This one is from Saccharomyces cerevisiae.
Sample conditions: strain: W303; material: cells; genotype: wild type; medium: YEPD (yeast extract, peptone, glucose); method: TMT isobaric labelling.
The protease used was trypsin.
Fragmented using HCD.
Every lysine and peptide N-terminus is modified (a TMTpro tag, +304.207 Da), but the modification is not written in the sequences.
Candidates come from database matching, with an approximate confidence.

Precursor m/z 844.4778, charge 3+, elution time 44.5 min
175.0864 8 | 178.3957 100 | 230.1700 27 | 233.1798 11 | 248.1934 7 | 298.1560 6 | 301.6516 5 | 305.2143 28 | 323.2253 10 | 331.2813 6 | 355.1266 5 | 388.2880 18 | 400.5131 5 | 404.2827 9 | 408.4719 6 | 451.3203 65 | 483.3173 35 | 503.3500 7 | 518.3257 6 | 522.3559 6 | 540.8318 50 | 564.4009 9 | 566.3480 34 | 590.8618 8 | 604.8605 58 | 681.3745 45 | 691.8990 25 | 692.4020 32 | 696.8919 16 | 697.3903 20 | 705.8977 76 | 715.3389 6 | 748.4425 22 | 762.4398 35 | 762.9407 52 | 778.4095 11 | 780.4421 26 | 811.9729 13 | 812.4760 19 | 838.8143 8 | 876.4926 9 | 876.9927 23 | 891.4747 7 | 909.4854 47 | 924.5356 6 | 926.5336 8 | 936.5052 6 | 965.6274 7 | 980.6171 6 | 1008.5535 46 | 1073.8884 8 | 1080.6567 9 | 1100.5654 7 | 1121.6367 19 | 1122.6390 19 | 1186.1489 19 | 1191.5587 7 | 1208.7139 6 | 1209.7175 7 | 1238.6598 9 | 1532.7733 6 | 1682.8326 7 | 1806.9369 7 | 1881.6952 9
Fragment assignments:
mz,ion
451.3203,y1
566.3480,y2
681.3745,y3
780.4421,y4
909.4854,y5
1008.5535,y6
1121.6367,y7
965.6274,b3
483.3173,b3²⁺
1080.6567,b4
540.8318,b4²⁺
1208.7139,b5
604.8605,b5²⁺
705.8977,b6²⁺
762.4398,b7²⁺
811.9729,b8²⁺
876.4926,b9²⁺
891.4747,y5-H2O
696.8919,b6-H2O²⁺
697.3903,b6-NH3²⁺
305.2143,cleaved tag
762.9407,b7²⁺ M+1
812.4760,b8²⁺ M+1
1122.6390,y7 M+1
1209.7175,b5 M+1
Top candidate: KLDDQW[Oxidation]LVEVDDK [fairly confident]
Theoretical neutral mass: 2530.4101 Da; Precursor mass error: +0.6 ppm; Matched intensity: 60%; Protein match: Regulator of ribosome biosynthesis (RRS1, Q08746); Observed mass: 2530.412 Da; Residues whose order the peaks leave open: K1-D3